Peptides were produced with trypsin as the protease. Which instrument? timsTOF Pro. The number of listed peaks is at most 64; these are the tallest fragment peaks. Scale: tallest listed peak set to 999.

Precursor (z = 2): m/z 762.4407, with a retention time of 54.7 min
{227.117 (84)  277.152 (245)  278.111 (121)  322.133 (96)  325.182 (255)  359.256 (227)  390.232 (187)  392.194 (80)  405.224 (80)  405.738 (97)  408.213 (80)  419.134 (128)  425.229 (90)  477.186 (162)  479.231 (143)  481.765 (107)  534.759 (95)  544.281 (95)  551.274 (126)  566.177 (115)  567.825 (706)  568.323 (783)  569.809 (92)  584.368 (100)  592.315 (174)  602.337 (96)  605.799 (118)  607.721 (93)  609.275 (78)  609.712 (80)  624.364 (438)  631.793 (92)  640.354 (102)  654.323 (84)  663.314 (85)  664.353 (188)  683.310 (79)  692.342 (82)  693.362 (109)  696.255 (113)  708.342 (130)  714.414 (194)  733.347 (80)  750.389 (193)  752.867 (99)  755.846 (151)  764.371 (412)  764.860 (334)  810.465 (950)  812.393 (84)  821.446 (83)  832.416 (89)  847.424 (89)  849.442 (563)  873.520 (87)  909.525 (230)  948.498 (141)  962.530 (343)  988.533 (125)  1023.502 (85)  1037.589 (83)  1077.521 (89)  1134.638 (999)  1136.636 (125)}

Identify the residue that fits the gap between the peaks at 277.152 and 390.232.
Delta = 113.080; match: leucine or isoleucine (L/I) (residue mass 113.084).

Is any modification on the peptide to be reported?
No, nothing to report.

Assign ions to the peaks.
y10 at 1134.638; y7 at 810.465; y10++ isotope at 568.323; y10++ at 567.825; y11++ at 624.364; internal PQV at 325.182; b2 at 277.152; y8 at 909.525; y3 at 359.256; b6 at 714.414; b3 at 390.232; internal PQVPE at 551.274; y5 at 584.368; y7++ at 405.738; y9 at 1037.589

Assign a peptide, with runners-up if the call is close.
IYIPQVPEPQVIK (0.99)